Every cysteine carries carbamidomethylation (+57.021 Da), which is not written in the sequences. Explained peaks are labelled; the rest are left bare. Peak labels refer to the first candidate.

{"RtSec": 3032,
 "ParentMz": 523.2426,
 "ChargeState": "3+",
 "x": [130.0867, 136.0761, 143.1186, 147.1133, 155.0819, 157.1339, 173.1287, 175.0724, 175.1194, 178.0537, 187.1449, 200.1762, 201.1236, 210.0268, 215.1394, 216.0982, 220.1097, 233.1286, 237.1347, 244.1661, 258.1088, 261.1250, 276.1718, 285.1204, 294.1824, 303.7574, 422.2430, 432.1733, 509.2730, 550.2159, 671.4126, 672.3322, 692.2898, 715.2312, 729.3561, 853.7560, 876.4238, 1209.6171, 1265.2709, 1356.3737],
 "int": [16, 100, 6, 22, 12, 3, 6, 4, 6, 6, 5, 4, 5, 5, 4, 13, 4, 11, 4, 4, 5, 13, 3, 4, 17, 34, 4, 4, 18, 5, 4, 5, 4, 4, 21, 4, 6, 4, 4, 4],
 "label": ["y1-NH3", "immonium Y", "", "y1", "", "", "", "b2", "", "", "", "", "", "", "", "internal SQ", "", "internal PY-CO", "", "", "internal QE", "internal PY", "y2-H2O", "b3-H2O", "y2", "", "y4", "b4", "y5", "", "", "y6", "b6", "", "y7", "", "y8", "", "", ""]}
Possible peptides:
1. SSQEPYFGYSGAFK - 0.99
Mods: none
Molecular formula: C73H98N16O23
Theoretical neutral mass: 1566.6991 Da

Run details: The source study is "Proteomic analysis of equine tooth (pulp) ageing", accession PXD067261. The sample originates from Equus caballus. Sample details: material: dental pulp of cheek tooth; extract: guanidine hydrochloride extract. The protease used was trypsin. Analysis was carried out on Q Exactive HF.